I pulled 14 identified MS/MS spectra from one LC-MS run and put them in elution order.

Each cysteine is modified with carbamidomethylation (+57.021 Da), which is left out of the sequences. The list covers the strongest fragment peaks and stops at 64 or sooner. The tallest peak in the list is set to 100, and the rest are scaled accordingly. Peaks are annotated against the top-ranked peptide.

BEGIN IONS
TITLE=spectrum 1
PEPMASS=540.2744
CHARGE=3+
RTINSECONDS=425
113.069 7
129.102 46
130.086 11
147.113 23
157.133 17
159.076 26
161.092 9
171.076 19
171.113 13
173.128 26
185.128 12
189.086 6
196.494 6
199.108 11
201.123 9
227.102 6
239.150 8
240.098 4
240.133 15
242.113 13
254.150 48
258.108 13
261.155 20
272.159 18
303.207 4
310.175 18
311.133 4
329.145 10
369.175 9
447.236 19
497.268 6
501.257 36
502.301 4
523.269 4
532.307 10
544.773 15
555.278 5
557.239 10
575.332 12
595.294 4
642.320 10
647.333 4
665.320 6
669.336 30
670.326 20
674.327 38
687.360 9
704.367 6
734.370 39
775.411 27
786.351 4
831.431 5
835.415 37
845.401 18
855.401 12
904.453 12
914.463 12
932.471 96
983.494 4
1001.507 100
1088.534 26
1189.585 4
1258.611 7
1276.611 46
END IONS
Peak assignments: {"y1-18": 129.102, "y1-17": 130.086, "y1": 147.113, "b2-18": 239.150, "b2-17": 240.133, "b3-17": 369.175, "y4": 532.307, "b5-17": 557.239, "y5": 647.333, "b6-18": 669.336, "b6-17": 670.326, "b6": 687.360, "y6": 734.370, "y7": 835.415, "y8-18": 914.463, "y8": 932.471}
Candidate: QKEMGLPTSDEQKK
Estimated confidence: 0.90
Other contenders: none close

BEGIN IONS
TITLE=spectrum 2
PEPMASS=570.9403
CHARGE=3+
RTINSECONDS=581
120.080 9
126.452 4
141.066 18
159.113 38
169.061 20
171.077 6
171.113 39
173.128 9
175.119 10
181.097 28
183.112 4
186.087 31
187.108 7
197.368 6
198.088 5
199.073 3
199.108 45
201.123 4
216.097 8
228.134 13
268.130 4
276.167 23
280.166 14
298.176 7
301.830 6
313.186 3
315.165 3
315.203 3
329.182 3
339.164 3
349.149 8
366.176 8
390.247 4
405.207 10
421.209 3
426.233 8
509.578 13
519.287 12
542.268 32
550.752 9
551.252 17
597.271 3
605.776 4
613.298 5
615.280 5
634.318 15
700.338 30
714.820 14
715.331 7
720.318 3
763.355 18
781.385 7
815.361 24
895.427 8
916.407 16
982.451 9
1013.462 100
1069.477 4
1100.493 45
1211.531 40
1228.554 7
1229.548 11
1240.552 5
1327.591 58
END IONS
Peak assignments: {"b2-17": 169.061, "internal PT-28": 171.113, "internal TV-28": 173.128, "y1": 175.119, "internal PT-18": 181.097, "internal TV-18": 183.112, "b2": 186.087, "internal QS-18": 198.088, "internal PT": 199.108, "internal TV": 201.123, "internal QS": 216.097, "internal VQ": 228.134, "y2": 276.167, "internal PTV-18": 280.166, "internal PTV": 298.176, "internal VQS": 315.165, "internal TVQ": 329.182, "b4-18": 366.176, "y3": 405.207, "internal PTVQ": 426.233, "y4": 542.268, "y10(2+)": 550.752, "y11-18(2+)": 605.776, "y5": 613.298, "y6": 700.338, "y14(2+)": 763.355, "y7": 815.361, "y8": 916.407, "y9": 1013.462, "y10": 1100.493, "y11-17": 1211.531, "y11": 1228.554}
Candidate: ANPTVQSPTDSAHETR
Estimated confidence: 0.99
Other contenders: none close

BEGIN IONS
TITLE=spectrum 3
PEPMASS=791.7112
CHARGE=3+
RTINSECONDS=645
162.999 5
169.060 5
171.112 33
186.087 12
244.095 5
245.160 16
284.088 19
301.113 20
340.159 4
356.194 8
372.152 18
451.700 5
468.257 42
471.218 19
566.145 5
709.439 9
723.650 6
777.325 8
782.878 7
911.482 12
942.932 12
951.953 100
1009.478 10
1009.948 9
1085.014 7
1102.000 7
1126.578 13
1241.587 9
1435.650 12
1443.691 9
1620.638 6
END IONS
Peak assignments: {"b2": 171.112, "internal GQ": 186.087, "internal GQD": 301.113, "b4": 356.194, "internal AGQD": 372.152, "y4": 468.257, "b5": 471.218, "y6": 709.439, "y8": 911.482, "y18-18(2+)": 942.932, "y18(2+)": 951.953, "y19(2+)": 1009.478, "y21(2+)": 1102.000, "y10": 1126.578, "y13": 1443.691}
Candidate: VAGQDPSSSTTTDSQSDKLPSHK
Estimated confidence: 0.90
Other contenders: none close

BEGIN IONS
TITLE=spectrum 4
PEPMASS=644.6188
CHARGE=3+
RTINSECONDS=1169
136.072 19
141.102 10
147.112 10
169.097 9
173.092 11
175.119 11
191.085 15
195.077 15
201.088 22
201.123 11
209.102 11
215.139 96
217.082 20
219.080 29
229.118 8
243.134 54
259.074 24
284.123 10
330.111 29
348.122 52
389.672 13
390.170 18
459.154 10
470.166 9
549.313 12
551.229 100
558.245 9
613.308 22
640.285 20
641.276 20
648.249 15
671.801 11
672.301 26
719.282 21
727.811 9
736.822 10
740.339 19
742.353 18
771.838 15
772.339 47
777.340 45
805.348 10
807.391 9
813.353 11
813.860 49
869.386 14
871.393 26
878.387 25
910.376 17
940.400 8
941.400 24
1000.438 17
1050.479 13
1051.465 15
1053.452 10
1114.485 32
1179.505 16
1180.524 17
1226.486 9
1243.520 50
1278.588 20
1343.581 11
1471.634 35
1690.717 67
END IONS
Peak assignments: {"y1": 147.112, "a2": 215.139, "b2": 243.134, "internal EM[+15.9949]A-18": 330.111, "internal EM[+15.9949]A": 348.122, "b3": 390.170, "y4-64": 549.313, "y4": 613.308, "y10(2+)": 671.801, "y11-17(2+)": 727.811, "y5": 742.353, "y12(2+)": 771.838, "y6": 871.393, "y7": 1000.438, "y8-64": 1050.479, "y8": 1114.485, "y9-17": 1226.486, "y9": 1243.520, "y10-64": 1278.588, "y11": 1471.634}
Candidate: IEM[+15.9949]AEVENEEEYRM[+15.9949]K
Estimated confidence: 0.99
Other contenders: none close

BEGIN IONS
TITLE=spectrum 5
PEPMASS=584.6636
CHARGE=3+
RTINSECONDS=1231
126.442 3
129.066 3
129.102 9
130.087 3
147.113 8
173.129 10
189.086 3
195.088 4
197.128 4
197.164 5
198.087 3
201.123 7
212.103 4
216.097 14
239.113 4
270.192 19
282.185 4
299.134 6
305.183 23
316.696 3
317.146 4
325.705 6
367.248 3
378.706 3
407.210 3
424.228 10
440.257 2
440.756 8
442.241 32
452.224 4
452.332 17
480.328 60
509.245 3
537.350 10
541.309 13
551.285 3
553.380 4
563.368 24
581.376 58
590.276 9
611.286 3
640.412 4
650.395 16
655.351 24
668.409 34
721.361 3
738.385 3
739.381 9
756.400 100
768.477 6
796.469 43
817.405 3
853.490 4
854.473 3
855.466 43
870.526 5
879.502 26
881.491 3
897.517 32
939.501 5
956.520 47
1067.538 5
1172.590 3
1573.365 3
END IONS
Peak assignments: {"y1-18": 129.102, "y1-17": 130.087, "y1": 147.113, "internal TV-28": 173.129, "internal TS": 189.086, "internal HG": 195.088, "internal SQ-18": 198.087, "internal TV": 201.123, "internal SQ": 216.097, "b2": 270.192, "b5-18(2+)": 282.185, "internal TSQ-18": 299.134, "y3": 305.183, "internal TSQ": 317.146, "b6-18(2+)": 325.705, "b3": 367.248, "y7(2+)": 378.706, "y4-18": 424.228, "b8-18(2+)": 440.257, "y4": 442.241, "internal TNVH": 452.224, "a4": 452.332, "b4": 480.328, "y5": 541.309, "a5": 553.380, "b5-18": 563.368, "b5": 581.376, "a6": 640.412, "b6-18": 650.395, "y6": 655.351, "b6": 668.409, "y7-18": 738.385, "y7-17": 739.381, "y7": 756.400, "a7": 768.477, "b7": 796.469, "y8": 855.466, "b8-18": 879.502, "b8": 897.517, "y9": 956.520, "y10-17": 1067.538}
Candidate: RLPITSQTVTNVHGTK
Estimated confidence: 0.99
Other contenders: none close

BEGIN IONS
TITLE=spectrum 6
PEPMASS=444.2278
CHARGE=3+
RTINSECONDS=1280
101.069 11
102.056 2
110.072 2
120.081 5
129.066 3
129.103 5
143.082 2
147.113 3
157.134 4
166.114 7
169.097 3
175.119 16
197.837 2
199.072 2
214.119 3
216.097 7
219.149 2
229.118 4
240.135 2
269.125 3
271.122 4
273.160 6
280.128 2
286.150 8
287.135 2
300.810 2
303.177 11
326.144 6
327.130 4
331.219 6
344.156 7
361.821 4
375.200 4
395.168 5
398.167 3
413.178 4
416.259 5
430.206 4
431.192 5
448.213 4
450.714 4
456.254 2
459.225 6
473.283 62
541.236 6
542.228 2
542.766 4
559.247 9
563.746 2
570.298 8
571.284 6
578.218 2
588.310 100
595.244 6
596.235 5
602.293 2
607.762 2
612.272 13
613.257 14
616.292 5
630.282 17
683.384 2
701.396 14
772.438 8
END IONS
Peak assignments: {"imm(Q)": 101.069, "y1": 175.119, "b2-17": 199.072, "b2": 216.097, "internal ID": 229.118, "internal SQA-18": 269.125, "y2-17": 286.150, "internal SQA": 287.135, "y2": 303.177, "b3-18": 326.144, "b3-17": 327.130, "b3": 344.156, "b4-18": 413.178, "y3": 416.259, "b4": 431.192, "y4-17": 456.254, "y4": 473.283, "b5-18": 541.236, "b5": 559.247, "y5-18": 570.298, "y5-17": 571.284, "y5": 588.310, "a6": 602.293, "b6-18": 612.272, "b6-17": 613.257, "b6": 630.282, "y6-18": 683.384, "y6": 701.396, "y7": 772.438}
Candidate: NTQSQAIDGLQR
Estimated confidence: 0.99
Other contenders: none close

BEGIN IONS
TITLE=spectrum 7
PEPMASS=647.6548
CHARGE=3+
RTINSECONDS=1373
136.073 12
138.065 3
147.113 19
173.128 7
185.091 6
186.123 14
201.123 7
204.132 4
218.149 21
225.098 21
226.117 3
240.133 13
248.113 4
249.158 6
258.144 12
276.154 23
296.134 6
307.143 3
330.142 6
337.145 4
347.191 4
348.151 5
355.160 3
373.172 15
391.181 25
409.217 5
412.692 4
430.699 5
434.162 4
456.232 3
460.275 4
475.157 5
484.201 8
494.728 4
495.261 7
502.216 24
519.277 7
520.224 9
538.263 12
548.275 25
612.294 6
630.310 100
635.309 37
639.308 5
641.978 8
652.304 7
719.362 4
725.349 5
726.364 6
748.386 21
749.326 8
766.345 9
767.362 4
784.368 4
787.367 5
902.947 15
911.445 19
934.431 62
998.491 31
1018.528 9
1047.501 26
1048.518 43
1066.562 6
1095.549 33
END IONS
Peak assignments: {"y1": 147.113, "y2-17": 201.123, "y2": 218.149, "b2": 225.098, "b3": 296.134, "y3": 347.191, "b4": 409.217, "y4": 460.275, "b9-18(2+)": 495.261, "b5": 538.263, "parent-17(3+)": 641.978, "b6": 652.304, "b7-17": 749.326, "b7": 766.345, "y8": 934.431}
Candidate: HSALENNKLSEEELEAK
Estimated confidence: 0.99
Other contenders: none close

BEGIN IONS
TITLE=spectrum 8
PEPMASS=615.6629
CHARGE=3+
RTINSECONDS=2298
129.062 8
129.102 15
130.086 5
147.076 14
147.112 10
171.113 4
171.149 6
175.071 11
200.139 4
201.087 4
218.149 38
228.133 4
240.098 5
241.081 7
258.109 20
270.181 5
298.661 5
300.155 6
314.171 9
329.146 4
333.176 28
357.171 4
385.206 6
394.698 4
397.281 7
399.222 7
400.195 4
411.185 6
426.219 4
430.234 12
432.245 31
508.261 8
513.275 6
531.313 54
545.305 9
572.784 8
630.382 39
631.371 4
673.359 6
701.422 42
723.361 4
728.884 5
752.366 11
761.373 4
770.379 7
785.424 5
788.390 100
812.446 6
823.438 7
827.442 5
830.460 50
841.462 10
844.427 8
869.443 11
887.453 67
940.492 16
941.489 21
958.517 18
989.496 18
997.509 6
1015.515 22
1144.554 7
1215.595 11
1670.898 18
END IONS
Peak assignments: {"y1-18": 129.102, "y1-17": 130.086, "a2": 147.076, "y1": 147.112, "internal AV": 171.113, "b2": 175.071, "y2-18": 200.139, "internal EA": 201.087, "y2": 218.149, "internal VQ": 228.133, "b3-18": 258.109, "internal AVV": 270.181, "internal EAV": 300.155, "internal VVD": 314.171, "internal QEA": 329.146, "y3": 333.176, "internal VVDA": 385.206, "b7(2+)": 394.698, "internal EAVV": 399.222, "internal RQD": 400.195, "y4": 432.245, "b9(2+)": 508.261, "internal LRQD": 513.275, "y5": 531.313, "b5": 545.305, "b10(2+)": 572.784, "y6": 630.382, "b6": 673.359, "y7": 701.422, "y13(2+)": 728.884, "b7-18": 770.379, "y14(2+)": 785.424, "b7": 788.390, "y8-18": 812.446, "y15-17(2+)": 827.442, "y8": 830.460, "b8-18": 869.443, "b8": 887.453, "y9-17": 941.489, "y9": 958.517, "b9-18": 997.509, "b9": 1015.515, "b10": 1144.554, "b11": 1215.595, "y15": 1670.898}
Candidate: SSTLRQDVQEAVVVDAK
Estimated confidence: 0.99
Other contenders: none close

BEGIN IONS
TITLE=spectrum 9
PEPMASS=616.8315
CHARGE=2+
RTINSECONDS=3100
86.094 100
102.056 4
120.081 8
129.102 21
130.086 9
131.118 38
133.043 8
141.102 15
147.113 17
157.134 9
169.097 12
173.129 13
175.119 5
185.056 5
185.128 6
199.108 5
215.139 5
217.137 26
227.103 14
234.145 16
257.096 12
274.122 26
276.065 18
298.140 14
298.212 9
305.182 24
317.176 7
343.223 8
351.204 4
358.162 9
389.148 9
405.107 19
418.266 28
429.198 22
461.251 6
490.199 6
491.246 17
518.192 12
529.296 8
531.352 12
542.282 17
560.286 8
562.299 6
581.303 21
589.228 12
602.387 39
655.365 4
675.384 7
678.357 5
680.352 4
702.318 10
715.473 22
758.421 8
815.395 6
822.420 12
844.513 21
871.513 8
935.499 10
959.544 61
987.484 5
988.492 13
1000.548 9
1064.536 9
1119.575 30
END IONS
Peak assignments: {"imm(E)": 102.056, "y1-18": 129.102, "y1-17": 130.086, "imm(C(cam))": 133.043, "y1": 147.113, "internal IA-28": 157.134, "internal IA": 185.128, "y2": 234.145, "b2": 274.122, "internal CD": 276.065, "internal IAI": 298.212, "y3": 305.182, "internal DEI": 358.162, "b3": 389.148, "internal CDE": 405.107, "y4": 418.266, "internal DEIA": 429.198, "a4": 490.199, "b4": 518.192, "y5": 531.352, "y10(2+)": 560.286, "y6": 602.387, "b6": 702.318, "y7": 715.473, "b7": 815.395, "y8": 844.513, "y9": 959.544, "y10": 1119.575}
Candidate: ICDEIAIIASK
Estimated confidence: 0.99
Other contenders: none close
Apparently also in the isolation window: APEIM[+15.9949]LTWQK (2+), giving b2 169.097, b3 298.140, y3 461.251, y4 562.299, y5 675.384, y6 822.420, y7 935.499

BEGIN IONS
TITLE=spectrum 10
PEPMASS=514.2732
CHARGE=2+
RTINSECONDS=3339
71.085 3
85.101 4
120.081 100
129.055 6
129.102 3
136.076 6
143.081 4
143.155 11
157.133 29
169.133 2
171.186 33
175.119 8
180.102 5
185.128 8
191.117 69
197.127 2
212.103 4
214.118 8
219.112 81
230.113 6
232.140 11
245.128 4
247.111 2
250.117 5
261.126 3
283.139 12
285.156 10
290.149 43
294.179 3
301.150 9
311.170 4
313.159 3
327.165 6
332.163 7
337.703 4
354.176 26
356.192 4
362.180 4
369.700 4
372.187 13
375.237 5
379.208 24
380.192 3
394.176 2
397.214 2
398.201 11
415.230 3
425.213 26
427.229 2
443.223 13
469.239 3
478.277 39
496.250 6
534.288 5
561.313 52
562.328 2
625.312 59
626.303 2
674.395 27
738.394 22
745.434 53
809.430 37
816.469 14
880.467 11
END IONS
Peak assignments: {"imm(F)": 120.081, "internal AA": 143.081, "internal AI-28": 157.133, "y1": 175.119, "internal AI": 185.128, "a2": 191.117, "b2": 219.112, "y2": 232.140, "internal M[+15.9949]V": 247.111, "internal IM[+15.9949]": 261.126, "b3": 290.149, "y5(2+)": 313.159, "internal AIM[+15.9949]": 332.163, "y6-64(2+)": 337.703, "y3-17": 362.180, "y6(2+)": 369.700, "y3": 379.208, "internal M[+15.9949]VF": 394.176, "y4": 478.277, "y5-64": 561.313, "y5": 625.312, "y6-64": 674.395, "y6": 738.394, "y7-64": 745.434, "y7": 809.430, "y8-64": 816.469, "y8": 880.467}
Candidate: FAAIM[+15.9949]VFGR
Estimated confidence: 0.99
Other contenders: none close

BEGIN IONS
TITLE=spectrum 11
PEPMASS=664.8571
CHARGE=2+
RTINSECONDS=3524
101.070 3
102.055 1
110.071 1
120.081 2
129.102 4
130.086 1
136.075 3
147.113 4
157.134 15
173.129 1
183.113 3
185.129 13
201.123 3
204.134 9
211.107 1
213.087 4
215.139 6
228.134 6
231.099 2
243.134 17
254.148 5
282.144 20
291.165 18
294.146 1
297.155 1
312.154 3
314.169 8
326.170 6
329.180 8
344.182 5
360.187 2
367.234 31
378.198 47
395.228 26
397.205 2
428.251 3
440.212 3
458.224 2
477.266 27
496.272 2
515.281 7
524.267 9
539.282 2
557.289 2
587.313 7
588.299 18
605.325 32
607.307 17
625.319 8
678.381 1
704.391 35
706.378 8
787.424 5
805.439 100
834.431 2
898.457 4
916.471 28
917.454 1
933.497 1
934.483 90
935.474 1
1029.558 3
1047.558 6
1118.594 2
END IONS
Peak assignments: {"imm(Q)": 101.070, "imm(E)": 102.055, "y1-18": 129.102, "y1-17": 130.086, "y1": 147.113, "internal AL-28": 157.134, "internal TV-28": 173.129, "a2": 183.113, "internal AL": 185.129, "internal TV": 201.123, "y2": 204.134, "b2": 211.107, "internal ET-18": 213.087, "internal LE-28": 215.139, "internal VQ": 228.134, "internal ET": 231.099, "internal LE": 243.134, "a3": 254.148, "b3": 282.144, "y3": 291.165, "internal ALE": 314.169, "internal LET-18": 326.170, "internal TVQ": 329.180, "internal LET": 344.182, "y4-18": 360.187, "a4": 367.234, "y4": 378.198, "b4": 395.228, "internal TVQV": 428.251, "internal ETVQ": 458.224, "y5": 477.266, "a5": 496.272, "y10-18(2+)": 515.281, "b5": 524.267, "y6-18": 587.313, "y6-17": 588.299, "y6": 605.325, "b6-18": 607.307, "b6": 625.319, "y7": 704.391, "b7-18": 706.378, "y8-18": 787.424, "y8": 805.439, "b8-18": 834.431, "y9-18": 916.471, "y9-17": 917.454, "b9-18": 933.497, "y9": 934.483, "y10-18": 1029.558, "y10": 1047.558, "y11": 1118.594}
Candidate: [-17.0265]-QVALETVQVSSGK
Estimated confidence: 0.99
Other contenders: none close

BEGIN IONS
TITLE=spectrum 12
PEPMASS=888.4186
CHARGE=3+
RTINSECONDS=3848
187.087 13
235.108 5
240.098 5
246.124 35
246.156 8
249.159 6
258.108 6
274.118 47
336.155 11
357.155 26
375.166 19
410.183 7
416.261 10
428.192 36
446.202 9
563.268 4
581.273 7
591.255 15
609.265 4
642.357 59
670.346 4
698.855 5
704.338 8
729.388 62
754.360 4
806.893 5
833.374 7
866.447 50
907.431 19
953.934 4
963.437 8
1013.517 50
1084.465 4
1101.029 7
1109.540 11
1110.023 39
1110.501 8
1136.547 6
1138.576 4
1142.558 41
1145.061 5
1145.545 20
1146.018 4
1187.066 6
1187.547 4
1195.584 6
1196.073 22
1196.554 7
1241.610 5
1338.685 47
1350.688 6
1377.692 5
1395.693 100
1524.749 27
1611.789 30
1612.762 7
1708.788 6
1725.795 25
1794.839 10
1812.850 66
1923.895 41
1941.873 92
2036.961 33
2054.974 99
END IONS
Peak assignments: {"internal AY": 235.108, "a2": 246.124, "y2": 246.156, "b2": 274.118, "internal TAY": 336.155, "b3-18": 357.155, "b3": 375.166, "y4": 416.261, "b4-18": 428.192, "b4": 446.202, "y10-17(2+)": 563.268, "a5": 581.273, "b5-18": 591.255, "b5": 609.265, "y6": 642.357, "b6-18": 704.338, "y7": 729.388, "y14-17(2+)": 754.360, "b7-18": 833.374, "y8": 866.447, "y9": 1013.517, "y10": 1142.558, "y22-17(2+)": 1187.066, "y12": 1338.685, "y13-18": 1377.692, "y13": 1395.693, "y14": 1524.749, "y15": 1611.789, "y16-17": 1708.788, "y17-18": 1794.839, "y17": 1812.850, "y18-18": 1923.895, "y18": 1941.873, "y19-18": 2036.961, "y19": 2054.974}
Candidate: SWTAYLESNSEGPVEFHSPEAVAR
Estimated confidence: 0.99
Other contenders: none close

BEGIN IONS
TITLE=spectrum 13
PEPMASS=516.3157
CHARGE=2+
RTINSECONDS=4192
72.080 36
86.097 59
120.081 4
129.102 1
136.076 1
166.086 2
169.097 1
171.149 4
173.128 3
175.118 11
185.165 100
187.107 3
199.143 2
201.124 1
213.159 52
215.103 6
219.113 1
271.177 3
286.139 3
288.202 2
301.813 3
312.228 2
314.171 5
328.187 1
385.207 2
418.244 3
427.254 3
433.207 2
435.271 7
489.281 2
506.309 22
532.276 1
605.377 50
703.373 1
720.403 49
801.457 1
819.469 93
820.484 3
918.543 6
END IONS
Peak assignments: {"imm(V)": 72.080, "imm(L/I)": 86.097, "imm(F)": 120.081, "internal VV-28": 171.149, "y1": 175.118, "a2": 185.165, "internal VD-28": 187.107, "internal VV": 199.143, "b2": 213.159, "internal VD": 215.103, "internal AF": 219.113, "y2-17": 271.177, "internal DVA": 286.139, "y2": 288.202, "b3": 312.228, "internal VVD": 314.171, "internal VDVA": 385.207, "y3-17": 418.244, "b4": 427.254, "internal DVAF": 433.207, "y3": 435.271, "y4-17": 489.281, "y4": 506.309, "y5": 605.377, "y6-17": 703.373, "y6": 720.403, "y7-18": 801.457, "y7": 819.469, "y8": 918.543}
Candidate: LVVDVAFLR
Estimated confidence: 0.99
Other contenders: none close

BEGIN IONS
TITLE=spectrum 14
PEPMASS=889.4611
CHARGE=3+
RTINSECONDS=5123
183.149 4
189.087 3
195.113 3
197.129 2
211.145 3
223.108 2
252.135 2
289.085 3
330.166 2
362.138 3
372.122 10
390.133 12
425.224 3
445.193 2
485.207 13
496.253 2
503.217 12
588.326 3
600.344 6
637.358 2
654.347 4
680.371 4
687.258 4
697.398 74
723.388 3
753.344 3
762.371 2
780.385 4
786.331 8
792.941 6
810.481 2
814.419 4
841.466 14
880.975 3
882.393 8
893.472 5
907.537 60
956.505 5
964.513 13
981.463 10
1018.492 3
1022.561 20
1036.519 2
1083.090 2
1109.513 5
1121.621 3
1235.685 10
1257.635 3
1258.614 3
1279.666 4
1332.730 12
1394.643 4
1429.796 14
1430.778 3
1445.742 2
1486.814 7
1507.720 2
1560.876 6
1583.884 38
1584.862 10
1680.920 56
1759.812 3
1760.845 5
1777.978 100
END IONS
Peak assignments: {"b2": 289.085, "internal DTI": 330.166, "a3": 362.138, "b3-18": 372.122, "b3": 390.133, "internal DTID": 445.193, "b4-18": 485.207, "b4": 503.217, "y5": 600.344, "y6-17": 680.371, "b6-18": 687.258, "y6": 697.398, "b7-18": 786.331, "y7": 810.481, "y8": 907.537, "y9": 1022.561, "y10": 1121.621, "y13-18": 1332.730, "y15": 1560.876}
Candidate: [+42.0106]-MDTIDSVSSKPLAGTVDPLPPLQSR
Estimated confidence: 0.90
Other contenders: none close
Apparently also in the isolation window: AHEILSELAPVIDGLQVEQEASYR (3+), giving y4 496.253, b7 780.385, y7 882.393, b8 893.472, b9 964.513, y8 981.463

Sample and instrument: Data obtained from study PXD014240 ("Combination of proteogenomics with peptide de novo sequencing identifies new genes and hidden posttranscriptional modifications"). Sample species: Sordaria macrospora. Mycelium ground in liquid nitrogen, buffer extraction, ethanol precipitation, trypsin or GluC digestion; fractionated peptides on Ultimate 3000 nanoLC with Q Exactive HF, or unfractionated on Orbitrap Fusion Lumos for label-free quantification and PRM; PEAKS searches. Proteolysis was carried out with trypsin.